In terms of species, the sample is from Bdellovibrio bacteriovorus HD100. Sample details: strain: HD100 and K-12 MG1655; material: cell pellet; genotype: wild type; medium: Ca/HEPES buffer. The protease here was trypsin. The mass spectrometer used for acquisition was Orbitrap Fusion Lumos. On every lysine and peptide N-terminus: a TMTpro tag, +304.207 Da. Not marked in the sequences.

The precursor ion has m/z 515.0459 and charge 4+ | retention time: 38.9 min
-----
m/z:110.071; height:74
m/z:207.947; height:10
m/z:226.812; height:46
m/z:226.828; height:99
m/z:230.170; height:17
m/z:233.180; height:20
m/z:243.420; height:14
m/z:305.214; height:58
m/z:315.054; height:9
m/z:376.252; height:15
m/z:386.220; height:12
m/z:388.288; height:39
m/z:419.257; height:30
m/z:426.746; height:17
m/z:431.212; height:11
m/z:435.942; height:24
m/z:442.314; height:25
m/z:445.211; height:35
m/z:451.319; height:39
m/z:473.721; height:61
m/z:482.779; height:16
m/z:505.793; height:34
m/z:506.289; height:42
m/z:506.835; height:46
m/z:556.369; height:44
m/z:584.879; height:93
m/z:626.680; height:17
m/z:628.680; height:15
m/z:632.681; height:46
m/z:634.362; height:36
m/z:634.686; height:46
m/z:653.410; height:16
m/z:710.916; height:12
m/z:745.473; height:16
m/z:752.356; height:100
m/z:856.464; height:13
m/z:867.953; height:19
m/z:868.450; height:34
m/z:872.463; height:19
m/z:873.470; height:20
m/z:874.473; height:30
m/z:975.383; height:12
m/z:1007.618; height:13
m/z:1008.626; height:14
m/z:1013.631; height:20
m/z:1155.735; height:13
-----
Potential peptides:
  NSMDHGVEKK (confidence 0.99)
Molecular formula: C70[13C]21H152N18[15N]6O26S
Calculated mass: 2056.1557 Da
Precursor mass error: -0.6 ppm
Matched intensity: 48%
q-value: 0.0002
Organism: Bdellovibrio bacteriovorus
Residues the ladder does not order: none
Ions assigned:
imm H 110.071
whole tag 305.214
b1 419.257
y6^3 435.942
y2^2 442.314
b5^2 445.211
y1 451.319
b6^2 473.721
b2 506.289
y3^2 506.835
y4^2 556.369
y5^2 584.879
y6^2 653.410
y7^2 710.916
b4 752.356